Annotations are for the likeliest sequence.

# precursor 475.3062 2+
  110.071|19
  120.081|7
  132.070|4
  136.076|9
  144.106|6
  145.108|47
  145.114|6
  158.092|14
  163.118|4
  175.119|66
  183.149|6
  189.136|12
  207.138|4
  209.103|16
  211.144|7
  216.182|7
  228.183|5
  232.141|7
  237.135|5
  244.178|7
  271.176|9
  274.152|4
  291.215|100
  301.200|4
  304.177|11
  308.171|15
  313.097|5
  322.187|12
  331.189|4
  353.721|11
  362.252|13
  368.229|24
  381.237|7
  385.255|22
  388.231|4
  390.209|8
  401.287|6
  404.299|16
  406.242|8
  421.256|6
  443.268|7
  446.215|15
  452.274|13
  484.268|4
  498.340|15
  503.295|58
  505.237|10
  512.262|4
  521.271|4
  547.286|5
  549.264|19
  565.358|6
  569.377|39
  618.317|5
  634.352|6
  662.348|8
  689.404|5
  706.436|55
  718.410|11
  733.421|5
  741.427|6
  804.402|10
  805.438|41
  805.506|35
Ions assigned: 175.119 (y1 +R), 385.255 (y3 +PL), 498.340 (y4 +I), 569.377 (y5 +A), 706.436 (y6 +H), 353.721 (y6²⁺), 244.178 (b1 +[iTRAQ4plex]-V), 381.237 (b2 +H), 452.274 (b3 +A), 565.358 (b4 +I), 158.092 (y1-NH3), 271.176 (y2-NH3), 368.229 (y3-NH3), 689.404 (y6-NH3), 216.182 (a1), 322.187 (internal-HAI), 110.071 (H immonium), 145.108 (tag ion)
Sequences that fit:
#1 [iTRAQ4plex]-VHAIPLR (prob. 95%)
Mods: an iTRAQ 4-plex tag on the N-terminus
Calculated monoisotopic mass: 948.5991 Da
Precursor error: -1.3 ppm
Explained intensity: 40%
Bond coverage: 5 of 6
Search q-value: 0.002
Precursor neutral mass: 948.598 Da

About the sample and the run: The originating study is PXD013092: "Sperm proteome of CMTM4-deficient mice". This one is from Mus musculus. Experimental condition: material: sperm; itraq mix: Cmtm4 knockout and wild type. Enzyme used for proteolysis: trypsin. Data acquired on Q Exactive.